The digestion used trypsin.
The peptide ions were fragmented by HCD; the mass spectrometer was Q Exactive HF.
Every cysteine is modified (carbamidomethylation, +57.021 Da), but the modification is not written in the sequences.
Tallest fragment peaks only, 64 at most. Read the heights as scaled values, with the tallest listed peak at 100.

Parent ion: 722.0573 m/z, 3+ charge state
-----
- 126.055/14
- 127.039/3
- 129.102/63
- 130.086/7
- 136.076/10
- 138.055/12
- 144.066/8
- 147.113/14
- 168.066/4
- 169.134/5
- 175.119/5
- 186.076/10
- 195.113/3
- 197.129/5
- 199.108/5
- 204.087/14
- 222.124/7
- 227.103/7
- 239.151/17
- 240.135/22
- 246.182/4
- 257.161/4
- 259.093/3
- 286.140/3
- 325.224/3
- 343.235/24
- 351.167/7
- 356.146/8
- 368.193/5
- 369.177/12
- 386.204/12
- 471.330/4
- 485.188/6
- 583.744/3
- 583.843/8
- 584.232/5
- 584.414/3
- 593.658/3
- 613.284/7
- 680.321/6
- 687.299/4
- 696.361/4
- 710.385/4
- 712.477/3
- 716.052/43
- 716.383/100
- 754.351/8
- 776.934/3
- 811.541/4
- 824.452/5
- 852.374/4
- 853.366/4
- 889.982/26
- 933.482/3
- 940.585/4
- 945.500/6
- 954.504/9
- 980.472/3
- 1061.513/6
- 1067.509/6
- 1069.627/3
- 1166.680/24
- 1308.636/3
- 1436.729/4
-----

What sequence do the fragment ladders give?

The precursor appears at m/z 722.0573 with charge 3+; its neutral mass is 2163.150 Da.

y ladder (C-terminus first), start = water + proton (19.018):
y1 147.113: +128.095 = K
y2 246.182: +99.069 = V
y3 343.235: +97.053 = P
y4 471.330: +128.095 = K
y5 584.414: +113.084 = L/I
y6 712.477: +128.063 = Q
y7 811.541: +99.064 = V
y8 940.585: +129.044 = E
y9 1069.627: +129.042 = E
y10 1166.680: +97.053 = P
What remains between the final y ion and the whole peptide (MH+)? 997.48 = residues not identified by this step

The b ladder begins at 1.007 (a proton) and is read from the N-terminus:
b2 257.161: +256.154 = a gap that fits K + Q (order open)
b3 386.204: +129.043 = E

Given the precursor mass, the b ion at 386.204 and the y ion at 1166.680 break bonds that are 612.28 apart: residues not identified by this step

From these steps alone: (256.154 Da)E(612.28 Da)PEEVQLKPVK. Read L as L or I.

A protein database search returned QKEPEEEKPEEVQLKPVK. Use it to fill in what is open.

QK accounts for the 256.154 gap (calc. 256.154).
PEEEK accounts for the 612.28 gap (calc. 612.276).
Whole peptide: calculated 2163.142 Da, measured 2163.150.

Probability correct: 99%
What each peak is: parent-NH3+++ 716.383, y1-H2O 129.102, parent-H2O+++ 716.052, y15++ 889.982, y3 343.235, y10 1166.680, b2-NH3 240.135, b2-H2O 239.151, y1 147.113, b3-NH3 369.177, b3 386.204, y16++ 954.504, y10++ 583.843, int. EPE 356.146, y1-NH3 130.086, int. EP 227.103, int. PEEEK 613.284, y16-H2O++ 945.500, int. EPEE 485.188, int. PV-CO 169.134, int. PV 197.129, b3-H2O 368.193, int. EP-CO 199.108, y4 471.330, b7-H2O 852.374, int. PEEVQL 696.361, b2 257.161, y7 811.541, y2 246.182, b7-NH3 853.366, y8 940.585, b8-H2O 980.472, y6 712.477, y15+++ 593.658, y3-H2O 325.224, int. EE 259.093, y5 584.414, y13++ 776.934, y9 1069.627